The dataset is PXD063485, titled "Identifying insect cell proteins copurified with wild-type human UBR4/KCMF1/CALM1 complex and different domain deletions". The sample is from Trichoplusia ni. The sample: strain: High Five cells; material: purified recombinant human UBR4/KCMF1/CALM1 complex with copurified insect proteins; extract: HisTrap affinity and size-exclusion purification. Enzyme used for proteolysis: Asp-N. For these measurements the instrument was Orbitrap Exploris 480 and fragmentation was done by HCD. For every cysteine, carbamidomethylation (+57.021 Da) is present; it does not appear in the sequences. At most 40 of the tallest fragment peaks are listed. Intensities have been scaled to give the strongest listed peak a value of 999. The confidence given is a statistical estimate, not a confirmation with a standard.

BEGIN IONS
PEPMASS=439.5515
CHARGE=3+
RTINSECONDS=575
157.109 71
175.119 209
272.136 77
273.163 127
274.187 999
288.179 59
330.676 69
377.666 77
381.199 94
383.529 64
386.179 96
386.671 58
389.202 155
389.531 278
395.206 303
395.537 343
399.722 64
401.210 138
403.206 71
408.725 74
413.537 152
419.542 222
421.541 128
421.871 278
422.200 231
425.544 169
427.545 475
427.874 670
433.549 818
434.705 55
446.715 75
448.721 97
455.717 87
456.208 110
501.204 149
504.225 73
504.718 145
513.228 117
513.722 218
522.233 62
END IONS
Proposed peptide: DNRDRDRDVR - high, 99%
Modified residues: none
Monoisotopic mass: 1315.6341 Da
Bond coverage: 7 of 9
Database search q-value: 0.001
Source protein: Protein PRRC2C-like (LOC113493000, A0A7E5VE28)
Location: 445-454
Protein's organism: Trichoplusia ni
Observed mass: 1315.633 Da
Order not shown by the fragments: N2-R3, R7-D8
Ions assigned: y2 at 274.187 | precursor-18^3 at 433.549 | b8-17^2 at 513.722 | y1 at 175.119 | b4 at 501.204 | y9^3 at 401.210 | y4^2 at 273.163 | b8-18^2 at 513.228 | b7-17^2 at 456.208 | b3 at 386.179 | b7-18^2 at 455.717 | b6-18^2 at 377.666 | internal RD at 272.136 | y6^2 at 408.725 | y1-18 at 157.109 | y5^2 at 330.676 | y6-18^2 at 399.722 | b8^2 at 522.233 | b6^2 at 386.671